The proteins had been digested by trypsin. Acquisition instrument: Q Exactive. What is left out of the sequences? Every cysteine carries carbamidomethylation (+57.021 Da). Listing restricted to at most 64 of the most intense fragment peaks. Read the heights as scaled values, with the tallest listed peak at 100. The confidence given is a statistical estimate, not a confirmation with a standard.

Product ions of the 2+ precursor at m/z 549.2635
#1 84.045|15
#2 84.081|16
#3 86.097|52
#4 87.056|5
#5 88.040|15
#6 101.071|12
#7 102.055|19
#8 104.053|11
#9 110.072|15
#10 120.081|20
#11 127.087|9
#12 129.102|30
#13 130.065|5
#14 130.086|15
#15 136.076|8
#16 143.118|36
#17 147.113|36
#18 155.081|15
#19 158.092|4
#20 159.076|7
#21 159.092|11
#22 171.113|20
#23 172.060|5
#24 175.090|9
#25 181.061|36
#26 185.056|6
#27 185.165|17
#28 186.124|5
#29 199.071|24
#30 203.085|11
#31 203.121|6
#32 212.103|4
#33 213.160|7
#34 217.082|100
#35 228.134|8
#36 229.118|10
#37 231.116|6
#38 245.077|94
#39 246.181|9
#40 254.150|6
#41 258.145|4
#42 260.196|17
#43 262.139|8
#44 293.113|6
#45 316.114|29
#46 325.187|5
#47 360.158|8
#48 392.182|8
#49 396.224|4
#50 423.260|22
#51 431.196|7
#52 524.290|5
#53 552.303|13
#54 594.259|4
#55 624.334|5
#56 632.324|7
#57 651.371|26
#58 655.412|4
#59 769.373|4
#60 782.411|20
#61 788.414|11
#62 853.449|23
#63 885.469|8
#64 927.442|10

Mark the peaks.
147.113 (y_1 +K), 260.196 (y_2 +L), 423.260 (y_3 +Y), 552.303 (y_4 +E), 651.371 (y_5 +V), 782.411 (y_6 +M), 853.449 (y_7 +A), 245.077 (b_2 +DE), 316.114 (b_3 +A), 129.102 (y_1-H2O), 130.086 (y_1-NH3), 88.040 (a_1), 217.082 (a_2), 175.090 (int AM-CO), 203.085 (int AM), 203.121 (int MV-CO), 229.118 (int VE), 231.116 (int MV), 293.113 (int EY), 360.158 (int MVE), 392.182 (int VEY), 431.196 (int EAMV), 84.045 (immonium E-H2O), 84.081 (immonium K-NH3), 86.097 (immonium L/I), 102.055 (immonium E), 104.053 (immonium M), 136.076 (immonium Y)

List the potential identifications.
- DEAMVEYLK [99%]
Probably co-isolated: VAGTNMFMVK (2+), giving 171.113 (b_2), 228.134 (b_3), 246.181 (y_2), 524.290 (y_4), 769.373 (y_6), 927.442 (y_8)